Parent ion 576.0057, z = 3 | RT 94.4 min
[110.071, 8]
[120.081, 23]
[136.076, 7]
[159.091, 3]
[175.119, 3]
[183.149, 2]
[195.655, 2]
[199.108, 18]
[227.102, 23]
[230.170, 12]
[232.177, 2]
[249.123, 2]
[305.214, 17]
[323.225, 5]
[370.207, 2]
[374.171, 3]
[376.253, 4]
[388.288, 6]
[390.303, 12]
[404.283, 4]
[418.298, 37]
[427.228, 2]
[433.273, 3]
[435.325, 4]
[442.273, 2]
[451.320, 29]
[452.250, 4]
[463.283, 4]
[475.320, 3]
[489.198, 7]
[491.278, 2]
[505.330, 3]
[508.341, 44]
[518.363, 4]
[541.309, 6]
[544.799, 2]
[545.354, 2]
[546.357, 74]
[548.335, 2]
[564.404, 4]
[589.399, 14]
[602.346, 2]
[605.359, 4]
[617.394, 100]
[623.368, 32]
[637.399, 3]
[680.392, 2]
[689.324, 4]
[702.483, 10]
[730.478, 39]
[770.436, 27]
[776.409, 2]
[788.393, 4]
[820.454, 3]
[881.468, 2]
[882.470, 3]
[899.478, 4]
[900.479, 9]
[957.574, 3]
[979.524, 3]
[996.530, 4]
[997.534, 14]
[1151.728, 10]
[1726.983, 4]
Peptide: (tmtpro)-IQALPEFDGK(tmtpro) - firm
Chemical formula: C67[13C]14H130N14[15N]4O22 | Monoisotopic mass: 1724.9958 Da | Error: -0.3 ppm | Backbone bonds with an ion: 9 of 9 | Source protein: Endoplasmin (Hsp90b1, P08113) | Protein positions: 577-586 | Precursor neutral mass: 1724.995 Da | Residues the ladder does not order: none
Identified fragments: 617.394 = b3; 546.357 = b2; 508.341 = y2; 730.478 = b4; 418.298 = b1; 623.368 = y3; 451.320 = y1; 770.436 = y4; 120.081 = F immonium; 227.102 = int. PE; 199.108 = int. PE-CO; 305.214 = tag ion; 589.399 = a3; 390.303 = a1; 702.483 = a4; 489.198 = int. PEFD; 518.363 = a2; 605.359 = y3-H2O; 996.530 = y6; 899.478 = y5; 374.171 = int. PEF; 881.468 = y5-H2O

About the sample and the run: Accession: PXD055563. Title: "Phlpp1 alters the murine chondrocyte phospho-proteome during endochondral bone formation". The sample originates from Mus musculus. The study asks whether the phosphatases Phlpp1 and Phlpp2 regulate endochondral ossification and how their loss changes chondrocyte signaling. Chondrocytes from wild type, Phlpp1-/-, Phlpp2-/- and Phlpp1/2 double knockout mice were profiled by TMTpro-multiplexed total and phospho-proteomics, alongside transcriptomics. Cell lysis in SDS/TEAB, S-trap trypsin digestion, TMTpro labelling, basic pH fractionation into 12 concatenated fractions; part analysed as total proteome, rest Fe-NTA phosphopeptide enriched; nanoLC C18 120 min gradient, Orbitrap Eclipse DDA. Sample details: material: chondrocytes; extract: total protein (unenriched); fraction: 07. The peptides result from digestion with trypsin.